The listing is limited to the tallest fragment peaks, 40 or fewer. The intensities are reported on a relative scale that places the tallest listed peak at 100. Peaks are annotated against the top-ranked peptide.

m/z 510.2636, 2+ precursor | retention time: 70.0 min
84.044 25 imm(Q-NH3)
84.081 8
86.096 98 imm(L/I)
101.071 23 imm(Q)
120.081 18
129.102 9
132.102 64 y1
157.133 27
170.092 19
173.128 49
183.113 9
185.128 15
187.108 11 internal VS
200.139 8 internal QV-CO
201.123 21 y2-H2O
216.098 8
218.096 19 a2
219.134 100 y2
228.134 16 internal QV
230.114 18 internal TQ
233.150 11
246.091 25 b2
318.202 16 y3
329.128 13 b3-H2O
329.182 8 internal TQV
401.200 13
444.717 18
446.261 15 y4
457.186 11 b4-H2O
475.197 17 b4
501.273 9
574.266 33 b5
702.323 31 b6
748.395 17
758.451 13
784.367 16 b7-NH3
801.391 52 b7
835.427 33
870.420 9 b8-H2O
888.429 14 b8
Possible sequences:
1. NMTQVQVSL: 99%
Monoisotopic mass: 1018.5117 Da
Error: +0.9 ppm
Intensity explained: 71%
Cleavages seen: 6 of 8
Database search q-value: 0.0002
Protein match: Calponin-2 (CNN2, Q99439)
Location: 116-124
Precursor neutral mass: 1018.513 Da
Order not shown by the fragments: N1-M2, T3-Q4

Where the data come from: The sample comes from Homo sapiens. Sample details: run type: fraction series; strain: SK-N-MC expressing HLA-A*02:01; material: cells; health: Ewing sarcoma; treatment: interferon gamma; dose: 100 IU/mL; time: 24 h; extract: HLA class I peptides (bb7.2 immunoprecipitation); fraction: 9. No protease digestion was performed before the peptides were measured. The instrument was Orbitrap Fusion, and the fragmentation method was HCD.